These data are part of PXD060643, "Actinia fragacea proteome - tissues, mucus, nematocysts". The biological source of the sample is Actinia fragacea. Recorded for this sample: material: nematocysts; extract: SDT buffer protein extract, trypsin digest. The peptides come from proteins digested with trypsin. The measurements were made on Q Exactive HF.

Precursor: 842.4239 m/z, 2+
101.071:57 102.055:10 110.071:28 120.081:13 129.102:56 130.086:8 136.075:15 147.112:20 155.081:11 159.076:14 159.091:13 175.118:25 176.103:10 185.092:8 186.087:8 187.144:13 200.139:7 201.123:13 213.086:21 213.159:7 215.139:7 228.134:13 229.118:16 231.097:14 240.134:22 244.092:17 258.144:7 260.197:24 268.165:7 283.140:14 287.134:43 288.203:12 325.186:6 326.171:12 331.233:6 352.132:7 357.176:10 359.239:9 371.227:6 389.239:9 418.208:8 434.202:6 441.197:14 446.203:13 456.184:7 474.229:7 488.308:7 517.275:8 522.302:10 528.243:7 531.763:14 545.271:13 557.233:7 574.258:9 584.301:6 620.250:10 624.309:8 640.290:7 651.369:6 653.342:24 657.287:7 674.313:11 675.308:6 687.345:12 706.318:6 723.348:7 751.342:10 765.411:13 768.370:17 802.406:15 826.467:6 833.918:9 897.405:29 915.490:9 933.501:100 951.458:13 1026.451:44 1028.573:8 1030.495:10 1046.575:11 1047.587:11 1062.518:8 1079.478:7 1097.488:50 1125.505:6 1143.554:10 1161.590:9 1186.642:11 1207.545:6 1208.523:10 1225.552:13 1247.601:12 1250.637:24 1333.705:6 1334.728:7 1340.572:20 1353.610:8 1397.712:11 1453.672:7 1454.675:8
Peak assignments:
y2 260.197
y3 389.239
y4 488.308
y5 651.369
y6 765.411
y8 933.501
y9 1046.575
y11 1250.637
y12 1397.712
b2 159.076
b3 287.134
b4 434.202
b7 751.342
y3-H2O 371.227
y8-H2O 915.490
y9-H2O 1028.573
y11-CH4SO 1186.642
y12-CH4SO 1333.705
b6-CH4SO 574.258
b6-H2O 620.250
b7-CH4SO 687.345
a7 723.348
int PAN 283.140
int FGM(ox) 352.132
int PANY 446.203
int PANYV 545.271
int PANYVE 674.313
immonium Q 101.071
immonium E 102.055
immonium F 120.081
immonium Y 136.075
y9 13C 1047.587
Top hit: TGQFGM(ox)IPANYVEKI
Reliability: secure
Not ruled out: -
Mods: oxidation on M6
Molecular formula: C76H118N18O23S
Calculated monoisotopic mass: 1682.8338 Da
Explained intensity: 37%
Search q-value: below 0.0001
Probably mixed in: ETLDQAEEDMYALR/2 at m/z 842.38, with y1 175.118, b2 231.097, y2 288.203, y3 359.239, y4 522.302, y5 653.342, y6 768.370, y7 897.405, y8 1026.451, y9 1097.488, y10 1225.552, y11 1340.572